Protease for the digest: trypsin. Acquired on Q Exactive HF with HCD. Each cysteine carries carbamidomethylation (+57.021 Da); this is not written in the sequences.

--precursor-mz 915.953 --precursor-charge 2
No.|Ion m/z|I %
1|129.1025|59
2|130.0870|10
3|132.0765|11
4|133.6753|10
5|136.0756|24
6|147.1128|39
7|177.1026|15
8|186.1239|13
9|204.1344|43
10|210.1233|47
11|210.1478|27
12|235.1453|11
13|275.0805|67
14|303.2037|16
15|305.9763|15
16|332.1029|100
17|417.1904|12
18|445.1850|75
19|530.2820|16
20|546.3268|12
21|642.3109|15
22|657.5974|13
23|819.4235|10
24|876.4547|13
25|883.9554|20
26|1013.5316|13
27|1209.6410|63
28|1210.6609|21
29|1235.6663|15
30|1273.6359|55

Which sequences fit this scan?
NCGLLPYHGIM[Oxidation]AANVGK (99%)

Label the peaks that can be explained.
147.1128: y1
204.1344: y2
303.2037: y3
876.4547: y9
1013.5316: y10
1273.6359: y12
275.0805: b2
332.1029: b3
445.1850: b4
129.1025: y1-H2O
130.0870: y1-NH3
186.1239: y2-H2O
1209.6410: y12-CH4SO
417.1904: a4
883.9554: prec-CH4SO^2+
136.0756: Y immonium

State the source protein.
Muramoyltetrapeptide carboxypeptidase,S66 family (CD630_13990, Q18BR8), residues 111 to 127.

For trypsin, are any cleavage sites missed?
Zero missed sites.